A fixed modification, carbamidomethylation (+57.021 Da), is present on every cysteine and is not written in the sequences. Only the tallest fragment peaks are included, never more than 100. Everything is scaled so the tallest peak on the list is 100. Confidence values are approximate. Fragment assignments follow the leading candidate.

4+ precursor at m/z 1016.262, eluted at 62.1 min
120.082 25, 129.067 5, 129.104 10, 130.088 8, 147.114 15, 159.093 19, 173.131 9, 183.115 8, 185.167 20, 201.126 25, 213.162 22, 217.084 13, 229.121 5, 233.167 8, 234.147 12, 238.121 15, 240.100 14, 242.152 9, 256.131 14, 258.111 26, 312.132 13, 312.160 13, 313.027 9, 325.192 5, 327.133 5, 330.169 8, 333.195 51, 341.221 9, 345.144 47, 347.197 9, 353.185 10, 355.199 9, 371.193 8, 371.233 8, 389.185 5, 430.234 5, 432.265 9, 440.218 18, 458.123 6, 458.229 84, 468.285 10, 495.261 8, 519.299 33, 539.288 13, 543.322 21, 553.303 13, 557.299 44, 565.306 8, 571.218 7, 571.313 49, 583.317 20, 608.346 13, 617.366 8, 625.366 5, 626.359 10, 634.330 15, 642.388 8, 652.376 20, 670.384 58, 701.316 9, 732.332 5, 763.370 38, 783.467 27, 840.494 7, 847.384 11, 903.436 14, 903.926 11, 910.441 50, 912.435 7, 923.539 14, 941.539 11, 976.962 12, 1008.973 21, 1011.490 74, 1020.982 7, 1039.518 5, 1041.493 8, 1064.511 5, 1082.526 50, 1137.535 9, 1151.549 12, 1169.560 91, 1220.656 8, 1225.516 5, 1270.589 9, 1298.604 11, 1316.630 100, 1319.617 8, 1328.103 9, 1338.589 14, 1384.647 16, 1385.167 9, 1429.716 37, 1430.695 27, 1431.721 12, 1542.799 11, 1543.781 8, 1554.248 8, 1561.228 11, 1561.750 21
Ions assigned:
mz,ion
120.082,F immonium
129.104,y1-H2O+
130.088,y1-NH3+
147.114,y1+
159.093,W immonium
333.195,y2+
432.265,y3+
519.299,y4+
634.330,y5+
763.370,y6+
910.441,y7+
1011.490,y8+
1064.511,y9-H2O+
1082.526,y9+
1151.549,y10-H2O+
1169.560,y10+
1316.630,y11+
1429.716,y12+
1542.799,y13+
Best match: (+42.01)-QGHQDQSIRIQRMLPRNCQMLLFSATFEDSVWK
P(correct): 0.90
PTMs: acetylation on the N-terminus
Calculated mass: 4060.9822 Da
Intensity explained: 36%
Bonds covered: 13 of 32
Measured neutral mass: 4061.019 Da
Order taken from the database: Q1-M20

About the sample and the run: Sample origin: Homo sapiens. The peptide ions were fragmented by HCD.